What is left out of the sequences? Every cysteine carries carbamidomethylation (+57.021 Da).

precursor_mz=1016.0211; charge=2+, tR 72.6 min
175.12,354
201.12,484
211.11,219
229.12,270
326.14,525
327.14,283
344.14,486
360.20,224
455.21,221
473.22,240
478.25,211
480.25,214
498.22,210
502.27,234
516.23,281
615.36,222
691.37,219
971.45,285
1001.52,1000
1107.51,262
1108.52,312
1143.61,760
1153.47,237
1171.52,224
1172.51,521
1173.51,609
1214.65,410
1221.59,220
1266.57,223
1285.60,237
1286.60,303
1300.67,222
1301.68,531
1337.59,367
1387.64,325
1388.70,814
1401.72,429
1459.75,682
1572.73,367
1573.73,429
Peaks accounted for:
| m/z | ion |
|---|---|
| 175.12 | y1 |
| 502.27 | y4 |
| 615.36 | y5 |
| 1143.61 | y11 |
| 1214.65 | y12 |
| 1301.68 | y13 |
| 1459.75 | y15 |
| 473.22 | b4 |
| 455.21 | b4-H2O |
| 1285.60 | b14-H2O |
| 1286.60 | b14-H2O iso1 |
Interpretation: ELTEVASSAGDATALLQQAR
P(correct): 90%
PTMs: none
Calculated monoisotopic mass: 2030.0280 Da
Error: -0.2 ppm
Matched intensity: 29%
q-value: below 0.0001
Measured neutral mass: 2030.028 Da

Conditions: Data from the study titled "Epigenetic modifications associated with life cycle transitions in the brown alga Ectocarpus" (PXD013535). The sample derives from Ectocarpus siliculosus. Recorded for this sample: strain: Ec32; material: histones from isolated nuclei; extract: acid-extracted histones, SDS-PAGE gel band, protease digest. Digestion of the proteins employed trypsin. Spectra were recorded on Q Exactive HF-X using HCD fragmentation.